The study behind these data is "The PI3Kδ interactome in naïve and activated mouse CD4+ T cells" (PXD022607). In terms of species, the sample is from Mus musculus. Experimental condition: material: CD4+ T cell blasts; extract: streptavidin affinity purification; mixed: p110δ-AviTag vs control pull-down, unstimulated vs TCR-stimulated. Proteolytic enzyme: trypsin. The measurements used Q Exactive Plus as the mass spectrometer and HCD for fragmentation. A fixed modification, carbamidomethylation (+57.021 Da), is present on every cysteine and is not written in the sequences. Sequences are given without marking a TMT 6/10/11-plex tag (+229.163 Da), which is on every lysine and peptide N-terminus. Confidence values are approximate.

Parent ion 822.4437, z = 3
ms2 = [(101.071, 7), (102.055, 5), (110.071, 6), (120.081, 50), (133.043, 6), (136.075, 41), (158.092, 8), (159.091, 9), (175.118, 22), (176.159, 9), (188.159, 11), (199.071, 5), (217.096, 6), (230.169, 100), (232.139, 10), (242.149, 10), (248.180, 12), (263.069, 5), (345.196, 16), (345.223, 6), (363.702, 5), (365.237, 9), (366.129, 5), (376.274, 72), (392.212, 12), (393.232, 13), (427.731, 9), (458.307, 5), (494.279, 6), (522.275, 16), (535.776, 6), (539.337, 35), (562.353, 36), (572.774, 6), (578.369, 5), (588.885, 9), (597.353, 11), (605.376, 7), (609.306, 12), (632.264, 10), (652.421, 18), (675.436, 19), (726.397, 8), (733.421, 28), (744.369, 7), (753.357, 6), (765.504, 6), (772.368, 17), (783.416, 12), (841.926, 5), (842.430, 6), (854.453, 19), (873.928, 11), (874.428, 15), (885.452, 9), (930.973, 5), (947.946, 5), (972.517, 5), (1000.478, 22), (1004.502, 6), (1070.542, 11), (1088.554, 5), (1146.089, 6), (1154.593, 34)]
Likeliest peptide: YESYLDCELTKFLLGR (99%)
Mods: only the fixed ones | Calculated monoisotopic mass: 2464.3078 Da | Matched intensity: 46%
Peak identities: 102.055 [immonium E], 120.081 [immonium F], 133.043 [immonium C(cam)], 136.075 [immonium Y], 158.092 [y1-NH3], 175.118 [y1], 230.169 [tag ion], 232.139 [y2], 345.223 [y3], 365.237 [a1], 393.232 [b1], 458.307 [y4], 494.279 [a2], 522.275 [b2], 588.885 [y8++], 605.376 [y5], 609.306 [b3], 733.421 [y10++], 744.369 [a4], 772.368 [b4], 885.452 [b5], 930.973 [b11++], 972.517 [y14++], 1000.478 [b6], 1004.502 [b12++]